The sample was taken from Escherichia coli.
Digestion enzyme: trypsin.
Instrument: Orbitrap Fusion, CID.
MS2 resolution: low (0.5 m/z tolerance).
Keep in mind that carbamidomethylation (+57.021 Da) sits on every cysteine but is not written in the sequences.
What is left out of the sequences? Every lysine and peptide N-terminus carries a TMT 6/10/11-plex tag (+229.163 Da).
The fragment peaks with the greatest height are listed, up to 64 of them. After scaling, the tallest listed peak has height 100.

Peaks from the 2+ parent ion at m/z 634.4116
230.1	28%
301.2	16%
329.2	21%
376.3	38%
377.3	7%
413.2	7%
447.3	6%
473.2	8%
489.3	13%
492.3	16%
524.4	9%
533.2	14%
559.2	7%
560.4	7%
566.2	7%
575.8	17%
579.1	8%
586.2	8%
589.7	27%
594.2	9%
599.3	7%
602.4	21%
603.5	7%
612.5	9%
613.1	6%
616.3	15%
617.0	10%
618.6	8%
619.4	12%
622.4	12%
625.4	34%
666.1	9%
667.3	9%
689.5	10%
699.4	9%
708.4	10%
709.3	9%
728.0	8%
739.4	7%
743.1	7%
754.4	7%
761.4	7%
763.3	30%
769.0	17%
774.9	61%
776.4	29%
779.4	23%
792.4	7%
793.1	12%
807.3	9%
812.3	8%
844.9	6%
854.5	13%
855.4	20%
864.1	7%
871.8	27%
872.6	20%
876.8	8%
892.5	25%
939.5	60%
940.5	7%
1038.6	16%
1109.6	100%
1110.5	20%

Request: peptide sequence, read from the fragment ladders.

Precursor (2+) at m/z 634.4116: neutral mass 1266.809 Da.

The y ions, taken from the C-terminus, build up from water plus a proton (19.018):
y1 376.3: +357.3 = K(+229.16)
y2 489.3: +113.0 = L/I
y3 602.4: +113.1 = L/I
y4 689.5: +87.1 = S
y5 776.4: +86.9 = S
y6 939.5: +163.1 = Y
From the end of the y ladder to the whole peptide (MH+): 328.3 = V with the terminal +229.16

Beginning at a proton (1.007), read the b ions from the N-terminus:
b1 329.2: +328.2 = V with the terminal +229.16
b2 492.3: +163.1 = Y
b 779.4: +287.1 = tentatively M + R, or T + W, order unknown
b 892.5: +113.1 = L/I
Final b -> MH+ less water: 357.3 = K(+229.16)

The peptide in the match is VYSSLIK, at 1266.795 Da by calculation. Caveat: nothing in these steps tells L from I.

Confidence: confident, 99%
Fragment ions:
- y_6, 939.5
- y_1, 376.3
- p-H2O²⁺, 625.4
- y_5, 776.4
- b_6, 892.5
- b_5, 779.4
- b_1, 329.2
- y_3, 602.4
- b_2, 492.3
- a_1, 301.2
- y_2, 489.3
- y_4, 689.5
- y_1 iso1, 377.3
- y_6 iso1, 940.5
- y_3 iso1, 603.5
- b_5-H2O, 761.4